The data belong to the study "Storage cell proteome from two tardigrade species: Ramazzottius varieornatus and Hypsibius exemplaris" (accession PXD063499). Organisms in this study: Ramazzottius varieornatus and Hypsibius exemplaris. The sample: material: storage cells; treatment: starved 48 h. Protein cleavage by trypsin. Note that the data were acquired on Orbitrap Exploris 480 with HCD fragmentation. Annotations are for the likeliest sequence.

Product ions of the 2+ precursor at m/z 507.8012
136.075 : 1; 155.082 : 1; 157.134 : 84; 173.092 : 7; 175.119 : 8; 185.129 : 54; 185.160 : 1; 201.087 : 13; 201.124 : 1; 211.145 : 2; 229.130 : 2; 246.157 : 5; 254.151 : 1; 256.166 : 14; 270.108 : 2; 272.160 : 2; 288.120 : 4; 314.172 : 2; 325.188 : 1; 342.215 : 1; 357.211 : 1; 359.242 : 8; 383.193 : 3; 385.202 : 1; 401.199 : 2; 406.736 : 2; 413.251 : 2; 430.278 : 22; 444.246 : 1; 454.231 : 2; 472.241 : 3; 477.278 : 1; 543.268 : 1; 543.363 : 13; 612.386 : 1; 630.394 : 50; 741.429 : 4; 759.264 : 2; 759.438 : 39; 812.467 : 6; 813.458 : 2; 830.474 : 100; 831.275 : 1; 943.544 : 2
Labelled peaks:
- y1 +R, 175.119
- y2 +A, 246.157
- y3 +I, 359.242
- y4 +A, 430.278
- y5 +L, 543.363
- y6 +S, 630.394
- y7 +E, 759.438
- y8 +A, 830.474
- b2 +AL, 185.129
- b3 +A, 256.166
- b5 +ES, 472.241
- y2-NH3, 229.130
- y3-NH3, 342.215
- y4-NH3, 413.251
- y6-H2O, 612.386
- y7-H2O, 741.429
- y8-H2O, 812.467
- y8-H2O²⁺, 406.736
- b5-H2O, 454.231
- a2, 157.134
- a5, 444.246
- int(AE-CO), 173.092
- int(AE), 201.087
- int(SL), 201.124
- int(SLA-H2O), 254.151
- int(AES-H2O), 270.108
- int(SLA), 272.160
- int(AES), 288.120
- int(LAE), 314.172
Possible identities:
* ALAESLAIAR (secure, 99%)
PTMs: none; Chemical formula: C44H79N13O14; Explained intensity: 95%; Cleavages seen: 8 of 9; Protein: glutathione transferase (BV898_12585, A0A1W0WD67); Protein positions: 115-124; Precursor neutral mass: 1013.588 Da